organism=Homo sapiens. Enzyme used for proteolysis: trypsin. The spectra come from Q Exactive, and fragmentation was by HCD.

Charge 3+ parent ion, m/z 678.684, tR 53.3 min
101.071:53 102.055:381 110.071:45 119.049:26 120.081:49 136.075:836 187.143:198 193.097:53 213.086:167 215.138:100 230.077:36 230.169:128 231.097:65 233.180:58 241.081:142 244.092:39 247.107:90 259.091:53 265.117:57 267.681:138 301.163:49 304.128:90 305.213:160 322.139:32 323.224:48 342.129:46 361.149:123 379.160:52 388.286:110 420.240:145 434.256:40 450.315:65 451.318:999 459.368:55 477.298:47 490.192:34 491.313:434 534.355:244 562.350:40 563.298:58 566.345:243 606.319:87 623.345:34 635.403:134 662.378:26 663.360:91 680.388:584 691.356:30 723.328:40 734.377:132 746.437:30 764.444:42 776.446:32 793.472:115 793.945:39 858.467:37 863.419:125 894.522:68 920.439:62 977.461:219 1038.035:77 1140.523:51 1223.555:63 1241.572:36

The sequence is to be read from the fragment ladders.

The precursor ion at m/z 678.684 carries charge 3+, so its neutral mass is 2033.030 Da.

y series, C-terminal residue first, counted from water plus a proton (19.018):
y1 451.318: +432.300 = K(+304.21)
y2 566.345: +115.027 = D
y3 680.388: +114.043 = N
y4 793.472: +113.084 = L/I
y5 894.522: +101.050 = T
How far from the last y ion to MH+? 1139.52 = a gap of unknown composition

b series | from N-terminus | start H+ (1.007):
b1 420.240: +419.233 = D with the terminal +304.21
b2 606.319: +186.079 = W
b3 734.377: +128.058 = Q
b4 863.419: +129.042 = E
b5 920.439: +57.020 = G
b6 977.461: +57.022 = G
b7 1140.523: +163.062 = Y
b8 1241.572: +101.049 = T

Record: peptide [TMTpro]-DWQEGGYTINDK[TMTpro], matched; mass 2033.035 Da, calculated. The steps do not tell L from I, so the letters chosen there are not shown by the ladders.

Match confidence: 0.99
Ions assigned: 451.318 -> y1; 136.075 -> imm. Y; 680.388 -> y3; 102.055 -> imm. E; 566.345 -> y2; 977.461 -> b6; 187.143 -> internal TI-CO; 305.213 -> cleaved tag; 420.240 -> b1; 734.377 -> b3; 863.419 -> b4; 793.472 -> y4; 215.138 -> internal TI; 663.360 -> y3-NH3; 247.107 -> internal YT-H2O; 304.128 -> internal GYT-H2O; 606.319 -> b2; 894.522 -> y5; 1223.555 -> b8-H2O; 920.439 -> b5; 265.117 -> internal YT; 101.071 -> imm. Q; 379.160 -> internal GGYT; 1140.523 -> b7; 244.092 -> internal EGG; 230.077 -> internal ND; 1241.572 -> b8; 322.139 -> internal GYT; 776.446 -> y4-NH3; 662.378 -> y3-H2O